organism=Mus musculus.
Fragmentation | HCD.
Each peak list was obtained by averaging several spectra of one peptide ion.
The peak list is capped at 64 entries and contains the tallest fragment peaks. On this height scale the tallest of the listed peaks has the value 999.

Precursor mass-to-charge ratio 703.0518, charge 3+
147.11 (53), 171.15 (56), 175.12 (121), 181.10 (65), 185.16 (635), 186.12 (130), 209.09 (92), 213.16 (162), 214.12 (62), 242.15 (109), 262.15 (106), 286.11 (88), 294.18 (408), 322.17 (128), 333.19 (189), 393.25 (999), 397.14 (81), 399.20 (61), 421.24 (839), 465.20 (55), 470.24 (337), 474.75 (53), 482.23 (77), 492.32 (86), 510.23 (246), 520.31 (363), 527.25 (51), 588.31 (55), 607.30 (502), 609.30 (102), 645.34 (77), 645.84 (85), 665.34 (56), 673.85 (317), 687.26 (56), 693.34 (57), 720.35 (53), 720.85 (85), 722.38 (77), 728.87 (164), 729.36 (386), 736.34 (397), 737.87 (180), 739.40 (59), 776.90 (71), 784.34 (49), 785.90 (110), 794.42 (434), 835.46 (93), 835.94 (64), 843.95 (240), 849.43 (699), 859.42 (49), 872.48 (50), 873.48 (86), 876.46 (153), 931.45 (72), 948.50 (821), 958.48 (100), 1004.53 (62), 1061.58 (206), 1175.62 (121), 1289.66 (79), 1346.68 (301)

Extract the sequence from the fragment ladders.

The neutral mass is 2106.134 Da for the 3+ precursor at m/z 703.0518.

Beginning at water plus a proton (19.018), read the y ions from the C-terminus:
y1 175.12: +156.10 = R
y2 262.15: +87.03 = S
y3 333.19: +71.04 = A
y4 470.24: +137.05 = H
y5 607.30: +137.06 = H
y6 736.34: +129.04 = E
y7 849.43: +113.09 = L/I
y8 948.50: +99.07 = V
y9 1061.58: +113.08 = L/I
y10 1175.62: +114.04 = N
y11 1289.66: +114.04 = N
y12 1346.68: +57.02 = G
MH+ exceeds the last y ion by 760.46, corresponding to a stretch of undetermined residues

b ladder as read from the N-terminus, with a proton (1.007) as the base:
b2 209.09: +208.08 = possibly A + H (order not shown)
b3 322.17: +113.08 = L/I
b4 421.24: +99.07 = V
b5 520.31: +99.07 = V

From b 520.31, y 1346.68 and the neutral mass: 241.16 = possibly L/I + Q (order not shown)

So far the sequence reads {208.08}LVV{241.16}GNNLVLEHHASR, with masses in place of the unread parts. Leu and Ile weigh the same, so both are written L.

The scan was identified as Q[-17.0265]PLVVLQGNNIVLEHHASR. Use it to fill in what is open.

208.08 Da is Q[-17.0265]P, whose residues add up to 208.085.
241.16 Da is LQ, whose residues add up to 241.143.
Its calculated mass is 2106.133 Da, and the precursor gives 2106.134.

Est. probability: 0.99
Annotated peaks:
y_1+ +R	175.12
y_2+ +S	262.15
y_3+ +A	333.19
y_4+ +H	470.24
y_5+ +H	607.30
y_6+ +E	736.34
y_7+ +L	849.43
y_8+ +V	948.50
y_8++	474.75
y_9+ +I	1061.58
y_10+ +N	1175.62
y_10++	588.31
y_11+ +N	1289.66
y_11++	645.34
y_12+ +G	1346.68
y_12++	673.85
y_13++ +Q	737.87
y_14++ +L	794.42
y_15++ +V	843.95
b_2+ +Q[-17.0265]P	209.09
b_3+ +L	322.17
b_4+ +V	421.24
b_5+ +V	520.31
y_12-NH3++	665.34
y_13-H2O++	728.87
y_13-NH3++	729.36
y_14-NH3++	785.90
a_2+	181.10
a_3+	294.18
a_4+	393.25
a_5+	492.32
int LV-CO	185.16
int LV	213.16
int LQ	242.15
int GNN	286.11
int GNNI	399.20
y_11++ iso1	645.84